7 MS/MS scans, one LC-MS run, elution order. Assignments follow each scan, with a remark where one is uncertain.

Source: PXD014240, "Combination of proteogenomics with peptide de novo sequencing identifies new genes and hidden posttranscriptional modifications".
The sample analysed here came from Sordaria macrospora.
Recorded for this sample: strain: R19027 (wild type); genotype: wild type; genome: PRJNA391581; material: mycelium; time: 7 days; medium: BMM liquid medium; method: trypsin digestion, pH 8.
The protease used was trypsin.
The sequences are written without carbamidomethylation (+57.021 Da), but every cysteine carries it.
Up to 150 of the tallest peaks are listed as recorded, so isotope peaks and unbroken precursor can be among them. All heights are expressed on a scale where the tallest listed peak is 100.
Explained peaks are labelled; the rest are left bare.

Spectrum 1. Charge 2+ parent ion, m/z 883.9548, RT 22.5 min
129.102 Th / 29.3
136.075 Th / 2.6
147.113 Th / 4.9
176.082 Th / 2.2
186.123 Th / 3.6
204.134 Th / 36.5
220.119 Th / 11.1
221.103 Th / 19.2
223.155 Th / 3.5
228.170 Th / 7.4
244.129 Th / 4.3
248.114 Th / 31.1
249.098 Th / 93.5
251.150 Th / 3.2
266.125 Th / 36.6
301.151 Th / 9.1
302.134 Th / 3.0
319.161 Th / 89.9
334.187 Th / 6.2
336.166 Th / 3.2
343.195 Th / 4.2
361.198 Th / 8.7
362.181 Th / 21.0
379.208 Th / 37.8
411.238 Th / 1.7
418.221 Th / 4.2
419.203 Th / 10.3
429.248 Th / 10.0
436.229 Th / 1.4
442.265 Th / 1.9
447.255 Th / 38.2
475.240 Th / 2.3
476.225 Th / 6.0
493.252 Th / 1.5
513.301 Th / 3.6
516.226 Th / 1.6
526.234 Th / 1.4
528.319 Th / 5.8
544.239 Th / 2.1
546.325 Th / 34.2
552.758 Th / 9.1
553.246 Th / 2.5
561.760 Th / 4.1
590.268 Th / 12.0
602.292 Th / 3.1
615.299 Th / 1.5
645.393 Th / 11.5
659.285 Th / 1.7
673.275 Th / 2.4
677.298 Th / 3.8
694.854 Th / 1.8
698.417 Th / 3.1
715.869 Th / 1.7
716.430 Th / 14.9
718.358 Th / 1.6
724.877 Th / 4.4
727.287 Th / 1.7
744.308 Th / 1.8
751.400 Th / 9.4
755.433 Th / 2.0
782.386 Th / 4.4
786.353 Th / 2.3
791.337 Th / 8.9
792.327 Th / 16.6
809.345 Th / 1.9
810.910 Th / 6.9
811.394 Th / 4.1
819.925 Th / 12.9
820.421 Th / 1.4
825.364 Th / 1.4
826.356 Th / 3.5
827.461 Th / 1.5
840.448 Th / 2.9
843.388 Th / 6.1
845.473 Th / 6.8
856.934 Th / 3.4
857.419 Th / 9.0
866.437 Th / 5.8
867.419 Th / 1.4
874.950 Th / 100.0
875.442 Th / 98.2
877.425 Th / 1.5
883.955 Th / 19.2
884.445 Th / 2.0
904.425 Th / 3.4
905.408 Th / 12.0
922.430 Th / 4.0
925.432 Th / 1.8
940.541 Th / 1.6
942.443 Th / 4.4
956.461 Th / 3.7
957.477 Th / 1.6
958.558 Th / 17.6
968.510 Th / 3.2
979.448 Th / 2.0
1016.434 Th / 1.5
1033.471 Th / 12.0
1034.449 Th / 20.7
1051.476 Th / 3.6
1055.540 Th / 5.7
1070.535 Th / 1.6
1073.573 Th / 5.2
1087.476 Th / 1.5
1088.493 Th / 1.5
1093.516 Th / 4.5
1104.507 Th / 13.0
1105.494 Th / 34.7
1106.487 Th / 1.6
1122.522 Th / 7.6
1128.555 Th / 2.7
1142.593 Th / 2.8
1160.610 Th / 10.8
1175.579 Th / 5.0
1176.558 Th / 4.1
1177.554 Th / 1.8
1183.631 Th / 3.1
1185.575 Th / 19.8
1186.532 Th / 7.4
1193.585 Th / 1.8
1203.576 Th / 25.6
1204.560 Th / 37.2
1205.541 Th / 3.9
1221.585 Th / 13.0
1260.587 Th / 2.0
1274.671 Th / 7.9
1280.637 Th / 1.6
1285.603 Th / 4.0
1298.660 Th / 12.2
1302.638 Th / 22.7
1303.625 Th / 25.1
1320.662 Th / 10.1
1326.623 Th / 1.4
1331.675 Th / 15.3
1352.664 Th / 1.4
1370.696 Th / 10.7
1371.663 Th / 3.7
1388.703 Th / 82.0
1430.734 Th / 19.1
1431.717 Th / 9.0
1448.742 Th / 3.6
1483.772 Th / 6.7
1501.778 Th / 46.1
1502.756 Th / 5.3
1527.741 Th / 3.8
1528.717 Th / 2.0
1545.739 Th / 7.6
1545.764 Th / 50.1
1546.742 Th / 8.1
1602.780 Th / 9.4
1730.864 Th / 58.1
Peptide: unassigned

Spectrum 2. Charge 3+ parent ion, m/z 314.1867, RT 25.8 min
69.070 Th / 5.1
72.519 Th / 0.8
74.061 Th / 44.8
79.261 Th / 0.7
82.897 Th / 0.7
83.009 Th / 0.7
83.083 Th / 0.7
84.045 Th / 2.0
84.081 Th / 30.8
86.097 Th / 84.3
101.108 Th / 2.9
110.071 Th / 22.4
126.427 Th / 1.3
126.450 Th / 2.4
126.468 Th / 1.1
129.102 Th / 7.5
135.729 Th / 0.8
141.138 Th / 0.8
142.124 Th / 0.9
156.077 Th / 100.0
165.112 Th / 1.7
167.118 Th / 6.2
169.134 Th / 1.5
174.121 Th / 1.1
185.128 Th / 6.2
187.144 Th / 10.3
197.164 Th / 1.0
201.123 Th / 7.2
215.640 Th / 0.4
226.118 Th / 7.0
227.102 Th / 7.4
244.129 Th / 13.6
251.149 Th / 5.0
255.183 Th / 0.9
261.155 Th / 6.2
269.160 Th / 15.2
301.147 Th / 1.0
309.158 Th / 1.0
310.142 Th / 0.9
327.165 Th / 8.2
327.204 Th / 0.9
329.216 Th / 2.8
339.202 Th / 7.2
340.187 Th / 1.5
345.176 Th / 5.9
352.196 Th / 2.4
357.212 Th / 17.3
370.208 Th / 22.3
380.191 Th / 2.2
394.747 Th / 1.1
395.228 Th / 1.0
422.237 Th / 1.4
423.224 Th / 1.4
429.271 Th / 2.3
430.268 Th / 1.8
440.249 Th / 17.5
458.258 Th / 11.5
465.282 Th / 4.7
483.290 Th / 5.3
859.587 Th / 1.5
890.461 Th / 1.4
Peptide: unassigned

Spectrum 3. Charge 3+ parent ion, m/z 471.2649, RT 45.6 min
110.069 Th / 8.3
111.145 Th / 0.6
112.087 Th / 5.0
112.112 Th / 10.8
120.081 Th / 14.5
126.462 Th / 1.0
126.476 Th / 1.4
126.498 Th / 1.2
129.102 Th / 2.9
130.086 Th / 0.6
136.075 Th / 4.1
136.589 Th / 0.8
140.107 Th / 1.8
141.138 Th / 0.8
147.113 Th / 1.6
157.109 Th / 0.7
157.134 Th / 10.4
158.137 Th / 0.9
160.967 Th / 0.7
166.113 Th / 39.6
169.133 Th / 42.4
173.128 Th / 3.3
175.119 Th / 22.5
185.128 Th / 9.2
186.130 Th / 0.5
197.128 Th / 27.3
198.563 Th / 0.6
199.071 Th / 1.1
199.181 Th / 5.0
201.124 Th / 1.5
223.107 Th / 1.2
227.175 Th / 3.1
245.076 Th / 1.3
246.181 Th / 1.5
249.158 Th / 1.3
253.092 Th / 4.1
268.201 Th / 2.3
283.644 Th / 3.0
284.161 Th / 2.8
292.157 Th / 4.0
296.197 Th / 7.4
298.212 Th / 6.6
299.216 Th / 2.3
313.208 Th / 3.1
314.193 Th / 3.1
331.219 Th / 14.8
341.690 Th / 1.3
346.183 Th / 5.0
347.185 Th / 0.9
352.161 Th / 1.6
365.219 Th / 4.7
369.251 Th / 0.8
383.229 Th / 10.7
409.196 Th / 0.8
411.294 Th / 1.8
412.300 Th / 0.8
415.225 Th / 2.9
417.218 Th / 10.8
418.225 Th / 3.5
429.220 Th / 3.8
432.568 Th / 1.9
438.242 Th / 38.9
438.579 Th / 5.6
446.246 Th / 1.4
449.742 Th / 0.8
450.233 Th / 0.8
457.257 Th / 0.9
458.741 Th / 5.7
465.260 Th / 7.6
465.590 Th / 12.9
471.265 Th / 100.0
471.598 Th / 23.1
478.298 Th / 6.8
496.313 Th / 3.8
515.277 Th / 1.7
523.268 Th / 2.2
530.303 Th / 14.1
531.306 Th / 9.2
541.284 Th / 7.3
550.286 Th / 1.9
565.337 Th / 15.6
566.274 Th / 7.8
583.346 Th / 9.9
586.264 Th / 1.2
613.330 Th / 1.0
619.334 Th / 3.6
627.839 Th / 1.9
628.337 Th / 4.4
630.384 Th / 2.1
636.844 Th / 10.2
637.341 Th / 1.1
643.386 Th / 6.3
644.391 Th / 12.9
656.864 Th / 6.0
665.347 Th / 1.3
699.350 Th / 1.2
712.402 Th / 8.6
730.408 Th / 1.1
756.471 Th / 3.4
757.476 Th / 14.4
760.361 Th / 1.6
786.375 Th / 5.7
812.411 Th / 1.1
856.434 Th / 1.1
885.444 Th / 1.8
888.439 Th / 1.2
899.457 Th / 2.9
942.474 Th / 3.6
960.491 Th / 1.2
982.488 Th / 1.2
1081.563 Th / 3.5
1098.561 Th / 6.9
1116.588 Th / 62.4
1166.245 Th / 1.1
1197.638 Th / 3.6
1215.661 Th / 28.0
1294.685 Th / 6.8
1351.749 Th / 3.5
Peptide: unassigned
Several fragments fit a peptide of similar m/z: AIILLAGNR/2 at m/z 470.80, with 175.12 [y(1)], 185.13 [b(2)], 298.21 [b(3)], 346.18 [y(3)], 411.29 [b(4)], 417.22 [y(4)], 530.30 [y(5)], 643.39 [y(6)], 756.47 [y(7)]

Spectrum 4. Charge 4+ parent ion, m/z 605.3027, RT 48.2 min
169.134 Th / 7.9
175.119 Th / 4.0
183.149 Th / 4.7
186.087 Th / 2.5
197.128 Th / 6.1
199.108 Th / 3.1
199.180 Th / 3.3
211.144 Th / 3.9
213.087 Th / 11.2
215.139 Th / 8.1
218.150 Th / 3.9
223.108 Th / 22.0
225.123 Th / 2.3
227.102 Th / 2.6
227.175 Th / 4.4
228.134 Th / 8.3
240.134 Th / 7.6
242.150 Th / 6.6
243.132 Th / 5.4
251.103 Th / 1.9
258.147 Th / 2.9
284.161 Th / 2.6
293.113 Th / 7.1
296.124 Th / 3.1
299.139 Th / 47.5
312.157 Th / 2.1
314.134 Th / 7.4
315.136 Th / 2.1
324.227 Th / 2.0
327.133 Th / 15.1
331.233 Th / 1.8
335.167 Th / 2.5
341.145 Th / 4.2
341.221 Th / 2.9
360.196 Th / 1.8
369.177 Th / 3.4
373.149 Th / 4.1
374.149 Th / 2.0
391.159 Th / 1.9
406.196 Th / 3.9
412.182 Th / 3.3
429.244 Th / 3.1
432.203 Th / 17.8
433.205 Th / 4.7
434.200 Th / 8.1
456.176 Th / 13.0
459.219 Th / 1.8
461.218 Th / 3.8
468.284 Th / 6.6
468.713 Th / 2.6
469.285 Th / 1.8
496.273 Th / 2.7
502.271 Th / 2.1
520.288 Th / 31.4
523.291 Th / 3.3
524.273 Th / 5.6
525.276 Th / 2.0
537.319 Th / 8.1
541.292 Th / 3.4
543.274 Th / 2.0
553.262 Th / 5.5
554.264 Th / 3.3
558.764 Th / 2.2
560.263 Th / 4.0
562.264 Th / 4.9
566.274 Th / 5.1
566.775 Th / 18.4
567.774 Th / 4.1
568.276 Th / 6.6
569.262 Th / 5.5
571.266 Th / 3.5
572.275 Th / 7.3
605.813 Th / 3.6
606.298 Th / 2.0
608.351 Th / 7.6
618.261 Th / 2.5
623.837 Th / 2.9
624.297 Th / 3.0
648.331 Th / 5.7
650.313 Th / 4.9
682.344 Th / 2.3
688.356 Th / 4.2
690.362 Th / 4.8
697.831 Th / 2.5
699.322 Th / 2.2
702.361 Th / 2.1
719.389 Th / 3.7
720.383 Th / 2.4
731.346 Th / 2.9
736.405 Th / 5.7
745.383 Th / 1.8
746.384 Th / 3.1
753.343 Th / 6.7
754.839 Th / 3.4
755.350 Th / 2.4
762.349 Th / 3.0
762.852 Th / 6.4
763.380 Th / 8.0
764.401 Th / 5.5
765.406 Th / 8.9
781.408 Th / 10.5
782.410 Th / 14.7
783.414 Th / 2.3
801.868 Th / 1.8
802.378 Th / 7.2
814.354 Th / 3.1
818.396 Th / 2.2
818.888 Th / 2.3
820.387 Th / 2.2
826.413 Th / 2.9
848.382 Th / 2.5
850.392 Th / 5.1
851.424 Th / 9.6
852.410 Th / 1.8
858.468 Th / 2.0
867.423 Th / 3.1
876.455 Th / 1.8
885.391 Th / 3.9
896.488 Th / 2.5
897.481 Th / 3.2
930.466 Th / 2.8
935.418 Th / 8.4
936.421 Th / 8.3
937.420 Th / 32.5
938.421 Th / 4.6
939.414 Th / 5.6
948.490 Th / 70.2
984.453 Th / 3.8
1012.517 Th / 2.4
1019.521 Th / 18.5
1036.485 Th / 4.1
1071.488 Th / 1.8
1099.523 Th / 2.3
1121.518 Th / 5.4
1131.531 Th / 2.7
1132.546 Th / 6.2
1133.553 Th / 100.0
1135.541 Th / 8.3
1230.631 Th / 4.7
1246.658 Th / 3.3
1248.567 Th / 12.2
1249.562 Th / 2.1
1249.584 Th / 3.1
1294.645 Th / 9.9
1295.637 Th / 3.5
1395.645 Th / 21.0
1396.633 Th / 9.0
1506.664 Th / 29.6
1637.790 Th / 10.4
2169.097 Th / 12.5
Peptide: unidentified
Several fragments fit a peptide of similar m/z: EKPDTPLLQFDPVSCKQPCR/4 at m/z 604.55, with 175.12 [y(1)], 258.15 [b(2)], 432.20 [y(3)], 560.26 [y(4)], 688.36 [y(5)], 781.41 [b(7)], 848.38 [y(6)], 935.42 [y(7)]

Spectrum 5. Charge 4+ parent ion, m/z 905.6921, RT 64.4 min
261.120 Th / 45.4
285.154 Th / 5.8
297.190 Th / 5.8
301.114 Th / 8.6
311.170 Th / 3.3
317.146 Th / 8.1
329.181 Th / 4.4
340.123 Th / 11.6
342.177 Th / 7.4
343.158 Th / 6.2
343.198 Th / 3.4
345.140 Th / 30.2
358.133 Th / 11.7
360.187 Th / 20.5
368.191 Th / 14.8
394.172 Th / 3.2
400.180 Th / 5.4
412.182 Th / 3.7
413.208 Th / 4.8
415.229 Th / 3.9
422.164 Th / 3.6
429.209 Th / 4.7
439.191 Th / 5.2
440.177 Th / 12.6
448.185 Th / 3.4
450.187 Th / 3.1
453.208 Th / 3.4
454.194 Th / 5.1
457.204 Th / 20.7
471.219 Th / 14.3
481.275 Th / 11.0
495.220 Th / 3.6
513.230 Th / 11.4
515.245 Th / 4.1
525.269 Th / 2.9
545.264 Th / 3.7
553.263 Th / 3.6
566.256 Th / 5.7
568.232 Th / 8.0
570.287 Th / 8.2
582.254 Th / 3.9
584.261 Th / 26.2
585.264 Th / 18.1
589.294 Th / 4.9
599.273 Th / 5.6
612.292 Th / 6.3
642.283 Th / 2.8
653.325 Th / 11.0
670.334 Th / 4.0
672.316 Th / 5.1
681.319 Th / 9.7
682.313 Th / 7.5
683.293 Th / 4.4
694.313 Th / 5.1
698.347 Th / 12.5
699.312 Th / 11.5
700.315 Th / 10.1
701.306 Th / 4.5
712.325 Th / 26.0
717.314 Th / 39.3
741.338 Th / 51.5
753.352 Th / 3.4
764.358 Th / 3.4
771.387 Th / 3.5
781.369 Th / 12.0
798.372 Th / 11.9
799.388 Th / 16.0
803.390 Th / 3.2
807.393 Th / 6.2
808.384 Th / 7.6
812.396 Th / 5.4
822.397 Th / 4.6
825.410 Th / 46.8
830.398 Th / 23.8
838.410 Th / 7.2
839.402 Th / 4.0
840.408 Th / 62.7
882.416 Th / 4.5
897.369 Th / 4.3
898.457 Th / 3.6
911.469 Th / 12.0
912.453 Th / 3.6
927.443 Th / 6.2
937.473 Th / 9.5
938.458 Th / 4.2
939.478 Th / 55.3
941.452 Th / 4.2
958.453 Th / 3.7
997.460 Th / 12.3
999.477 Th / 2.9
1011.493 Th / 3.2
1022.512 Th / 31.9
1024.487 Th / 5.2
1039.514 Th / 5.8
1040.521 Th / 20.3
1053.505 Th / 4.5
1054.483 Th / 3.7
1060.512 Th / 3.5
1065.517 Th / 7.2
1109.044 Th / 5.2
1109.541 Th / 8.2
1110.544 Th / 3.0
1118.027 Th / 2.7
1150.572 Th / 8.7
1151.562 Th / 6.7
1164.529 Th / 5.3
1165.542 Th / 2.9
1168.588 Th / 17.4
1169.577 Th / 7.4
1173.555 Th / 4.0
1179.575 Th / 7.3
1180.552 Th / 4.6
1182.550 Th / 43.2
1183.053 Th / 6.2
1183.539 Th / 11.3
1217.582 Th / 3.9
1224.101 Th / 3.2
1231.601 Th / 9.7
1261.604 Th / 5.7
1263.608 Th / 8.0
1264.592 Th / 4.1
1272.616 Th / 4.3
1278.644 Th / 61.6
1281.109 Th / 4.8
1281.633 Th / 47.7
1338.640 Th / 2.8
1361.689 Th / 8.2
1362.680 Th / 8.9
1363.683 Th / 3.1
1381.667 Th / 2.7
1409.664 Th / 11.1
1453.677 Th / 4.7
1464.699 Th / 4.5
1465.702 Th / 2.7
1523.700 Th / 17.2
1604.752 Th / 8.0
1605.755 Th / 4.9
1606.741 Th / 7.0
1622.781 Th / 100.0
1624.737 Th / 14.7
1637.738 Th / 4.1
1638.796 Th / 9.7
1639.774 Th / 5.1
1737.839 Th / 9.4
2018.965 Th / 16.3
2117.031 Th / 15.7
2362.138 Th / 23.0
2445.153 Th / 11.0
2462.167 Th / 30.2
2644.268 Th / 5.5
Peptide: unidentified

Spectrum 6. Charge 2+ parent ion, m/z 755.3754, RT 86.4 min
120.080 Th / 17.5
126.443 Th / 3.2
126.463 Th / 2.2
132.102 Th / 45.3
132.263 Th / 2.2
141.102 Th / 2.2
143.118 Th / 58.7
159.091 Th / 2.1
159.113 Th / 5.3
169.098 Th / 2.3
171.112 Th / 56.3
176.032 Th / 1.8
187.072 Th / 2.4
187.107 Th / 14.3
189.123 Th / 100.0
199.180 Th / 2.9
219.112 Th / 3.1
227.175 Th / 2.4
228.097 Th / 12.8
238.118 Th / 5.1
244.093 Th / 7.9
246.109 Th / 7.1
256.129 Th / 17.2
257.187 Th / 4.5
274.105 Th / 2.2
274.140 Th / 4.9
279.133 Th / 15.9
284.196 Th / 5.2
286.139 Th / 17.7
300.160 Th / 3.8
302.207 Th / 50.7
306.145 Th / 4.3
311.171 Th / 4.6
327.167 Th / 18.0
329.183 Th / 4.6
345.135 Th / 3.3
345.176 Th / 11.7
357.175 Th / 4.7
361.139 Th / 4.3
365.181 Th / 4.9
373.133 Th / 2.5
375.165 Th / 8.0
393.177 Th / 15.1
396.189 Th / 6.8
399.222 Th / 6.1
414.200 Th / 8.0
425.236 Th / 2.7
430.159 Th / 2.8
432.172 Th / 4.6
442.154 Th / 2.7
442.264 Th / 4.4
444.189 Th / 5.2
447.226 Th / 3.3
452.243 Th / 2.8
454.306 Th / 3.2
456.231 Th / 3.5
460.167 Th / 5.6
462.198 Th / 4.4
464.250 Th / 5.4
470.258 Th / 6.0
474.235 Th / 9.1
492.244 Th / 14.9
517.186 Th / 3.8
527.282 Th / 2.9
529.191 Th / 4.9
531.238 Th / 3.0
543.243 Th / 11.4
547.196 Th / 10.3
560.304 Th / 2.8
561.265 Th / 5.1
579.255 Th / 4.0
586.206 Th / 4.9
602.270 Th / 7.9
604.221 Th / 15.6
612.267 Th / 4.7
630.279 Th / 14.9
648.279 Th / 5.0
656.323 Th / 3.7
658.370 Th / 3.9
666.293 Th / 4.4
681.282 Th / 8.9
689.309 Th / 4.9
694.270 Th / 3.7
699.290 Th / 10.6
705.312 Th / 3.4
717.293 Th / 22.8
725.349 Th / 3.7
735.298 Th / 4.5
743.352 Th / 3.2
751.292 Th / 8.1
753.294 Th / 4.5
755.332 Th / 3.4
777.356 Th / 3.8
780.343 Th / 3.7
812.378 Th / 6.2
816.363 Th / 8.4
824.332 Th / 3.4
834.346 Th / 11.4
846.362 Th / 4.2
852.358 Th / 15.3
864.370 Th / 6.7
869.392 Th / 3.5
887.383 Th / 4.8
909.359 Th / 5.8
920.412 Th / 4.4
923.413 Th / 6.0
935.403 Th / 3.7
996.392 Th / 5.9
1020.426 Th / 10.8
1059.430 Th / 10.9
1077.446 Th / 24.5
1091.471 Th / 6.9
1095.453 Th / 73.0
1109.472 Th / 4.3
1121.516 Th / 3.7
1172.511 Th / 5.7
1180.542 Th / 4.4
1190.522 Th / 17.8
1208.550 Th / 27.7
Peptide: unassigned

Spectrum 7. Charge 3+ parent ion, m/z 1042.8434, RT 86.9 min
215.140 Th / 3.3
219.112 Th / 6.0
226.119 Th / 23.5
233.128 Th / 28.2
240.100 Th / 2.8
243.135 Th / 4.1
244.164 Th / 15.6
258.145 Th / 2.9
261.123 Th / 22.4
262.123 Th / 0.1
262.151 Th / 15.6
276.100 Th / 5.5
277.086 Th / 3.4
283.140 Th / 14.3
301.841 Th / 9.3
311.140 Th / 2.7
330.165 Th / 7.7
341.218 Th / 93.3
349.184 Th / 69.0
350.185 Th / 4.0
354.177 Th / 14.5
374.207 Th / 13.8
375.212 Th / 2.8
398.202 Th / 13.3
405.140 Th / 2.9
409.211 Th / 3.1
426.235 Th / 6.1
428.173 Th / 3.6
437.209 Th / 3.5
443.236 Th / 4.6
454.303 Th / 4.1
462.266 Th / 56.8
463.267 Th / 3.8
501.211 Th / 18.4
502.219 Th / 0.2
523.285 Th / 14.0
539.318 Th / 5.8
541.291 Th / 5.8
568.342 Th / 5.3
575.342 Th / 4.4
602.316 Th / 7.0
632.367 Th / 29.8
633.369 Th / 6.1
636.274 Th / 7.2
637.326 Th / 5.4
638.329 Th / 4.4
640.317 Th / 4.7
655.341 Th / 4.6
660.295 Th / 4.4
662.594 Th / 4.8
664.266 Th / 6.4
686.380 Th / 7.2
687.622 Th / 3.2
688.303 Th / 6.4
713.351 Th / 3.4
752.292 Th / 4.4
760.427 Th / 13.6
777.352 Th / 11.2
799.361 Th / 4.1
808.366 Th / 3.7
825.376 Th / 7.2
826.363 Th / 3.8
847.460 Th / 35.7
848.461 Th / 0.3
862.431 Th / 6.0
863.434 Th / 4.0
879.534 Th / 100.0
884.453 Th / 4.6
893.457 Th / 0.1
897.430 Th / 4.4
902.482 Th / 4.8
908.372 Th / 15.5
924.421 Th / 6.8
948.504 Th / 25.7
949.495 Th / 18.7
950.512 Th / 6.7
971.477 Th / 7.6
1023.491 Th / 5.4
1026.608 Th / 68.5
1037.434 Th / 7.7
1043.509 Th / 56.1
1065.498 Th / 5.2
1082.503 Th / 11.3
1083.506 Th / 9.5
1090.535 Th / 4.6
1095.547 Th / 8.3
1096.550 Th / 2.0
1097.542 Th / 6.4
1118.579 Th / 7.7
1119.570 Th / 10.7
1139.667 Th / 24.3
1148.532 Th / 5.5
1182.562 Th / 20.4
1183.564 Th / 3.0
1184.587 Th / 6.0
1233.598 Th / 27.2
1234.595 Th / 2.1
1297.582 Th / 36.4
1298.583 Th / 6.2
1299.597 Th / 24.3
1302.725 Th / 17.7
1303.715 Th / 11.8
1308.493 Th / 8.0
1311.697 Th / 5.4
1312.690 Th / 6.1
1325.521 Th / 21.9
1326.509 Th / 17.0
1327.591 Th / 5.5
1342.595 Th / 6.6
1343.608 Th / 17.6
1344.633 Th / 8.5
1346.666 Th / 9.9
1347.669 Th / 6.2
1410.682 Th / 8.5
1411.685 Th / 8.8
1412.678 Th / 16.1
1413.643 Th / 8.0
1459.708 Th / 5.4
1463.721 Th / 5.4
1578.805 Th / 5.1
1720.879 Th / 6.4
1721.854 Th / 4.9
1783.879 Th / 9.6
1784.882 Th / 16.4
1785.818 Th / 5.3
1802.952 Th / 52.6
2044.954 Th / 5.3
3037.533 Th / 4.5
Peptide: unidentified
Several fragments fit a peptide of similar m/z: AFEQM(ox)EGVECGAPQGAM(ox)YLFPTINLPPK/3 at m/z 1043.16, with 219.11 [b(2)], 244.16 [y(2)], 341.22 [y(3)], 454.30 [y(4)], 568.34 [y(5)], 752.29 [b(6)], 879.53 [y(8)], 1325.52 [b(12)], 1802.95 [y(16)]